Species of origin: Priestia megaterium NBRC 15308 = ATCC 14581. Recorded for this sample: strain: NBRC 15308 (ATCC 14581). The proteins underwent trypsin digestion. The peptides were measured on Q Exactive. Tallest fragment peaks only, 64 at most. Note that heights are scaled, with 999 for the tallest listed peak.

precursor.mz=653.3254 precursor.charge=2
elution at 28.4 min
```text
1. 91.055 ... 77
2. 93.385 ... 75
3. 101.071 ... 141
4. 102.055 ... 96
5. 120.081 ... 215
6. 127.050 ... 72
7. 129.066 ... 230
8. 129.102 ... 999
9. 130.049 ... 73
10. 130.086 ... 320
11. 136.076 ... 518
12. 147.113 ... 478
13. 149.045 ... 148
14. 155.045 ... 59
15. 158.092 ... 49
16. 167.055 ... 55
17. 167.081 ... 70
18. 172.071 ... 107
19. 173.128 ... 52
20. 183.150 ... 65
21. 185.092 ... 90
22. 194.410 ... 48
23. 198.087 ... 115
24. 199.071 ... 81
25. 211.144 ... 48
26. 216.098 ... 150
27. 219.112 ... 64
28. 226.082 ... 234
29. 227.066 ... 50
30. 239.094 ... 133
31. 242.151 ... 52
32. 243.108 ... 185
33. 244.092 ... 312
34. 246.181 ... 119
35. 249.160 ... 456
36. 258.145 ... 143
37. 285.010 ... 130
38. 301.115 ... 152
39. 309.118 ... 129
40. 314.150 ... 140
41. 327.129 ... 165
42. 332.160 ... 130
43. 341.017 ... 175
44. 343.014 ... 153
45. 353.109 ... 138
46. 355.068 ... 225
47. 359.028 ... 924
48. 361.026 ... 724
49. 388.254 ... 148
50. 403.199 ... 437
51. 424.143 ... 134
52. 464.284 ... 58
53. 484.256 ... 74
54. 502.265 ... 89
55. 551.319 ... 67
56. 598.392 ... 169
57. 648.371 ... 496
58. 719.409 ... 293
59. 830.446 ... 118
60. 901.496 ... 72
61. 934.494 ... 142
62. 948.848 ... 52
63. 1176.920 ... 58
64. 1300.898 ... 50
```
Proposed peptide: AGNESQAPSFAVK
Chance of being right: 99%
Modifications: none
Elemental formula: C56H88N16O20
Theoretical neutral mass: 1304.6361 Da
Error: +0.1 ppm
Cleavages seen: 9 of 12
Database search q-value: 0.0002
Precursor neutral mass: 1304.636 Da
Annotated peaks:
147.11 → y1
246.18 → y2
464.28 → y4
551.32 → y5
648.37 → y6
719.41 → y7
934.49 → y9
129.07 → b2
243.11 → b3
129.10 → y1-H2O
130.09 → y1-NH3
830.45 → y8-NH3
226.08 → b3-NH3
101.07 → a2
301.12 → int GNE
314.15 → int PSF-H2O
332.16 → int PSF
403.20 → int APSF
502.27 → int PSFAV
102.06 → immonium E
120.08 → immonium F